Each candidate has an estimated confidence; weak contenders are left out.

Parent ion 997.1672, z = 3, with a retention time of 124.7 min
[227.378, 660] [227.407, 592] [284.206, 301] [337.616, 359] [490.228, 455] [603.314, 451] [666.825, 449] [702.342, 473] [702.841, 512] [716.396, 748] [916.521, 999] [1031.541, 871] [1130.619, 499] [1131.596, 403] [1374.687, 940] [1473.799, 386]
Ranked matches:
- AENM[Oxidation]VQRPLNYALVDEVDSILIDEAR, strong
PTMs: oxidation on M4
Elemental formula: C128H209N35O45S
Calculated monoisotopic mass: 2988.4863 Da
Precursor mass error: -2.2 ppm
Explained intensity: 70%
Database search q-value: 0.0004
Source protein: Protein translocase subunit SecA (secA, Q04J70)
Species: Streptococcus pneumoniae
Stretches of unproven order: A1-Y11, L13-V14, D15-E16, S19-I20, D23-R26
Peak assignments:
y4	490.228
y5	603.314
y6	716.396
y8	916.521
y9	1031.541
y10	1130.619
y12	1374.687
b11^2	666.825
b12^2	702.342
b12^2 13C	702.841

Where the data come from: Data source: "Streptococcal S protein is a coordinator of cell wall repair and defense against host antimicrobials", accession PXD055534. Source organism: Streptococcus pneumoniae D39. Sample conditions: strain: D39; material: cell lysate; medium: C+Y medium; time: exponential phase (OD600 0.2); extract: GFP-Trap pull-down. The enzyme used for digestion was trypsin. Instrument for these spectra: Orbitrap Exploris 480.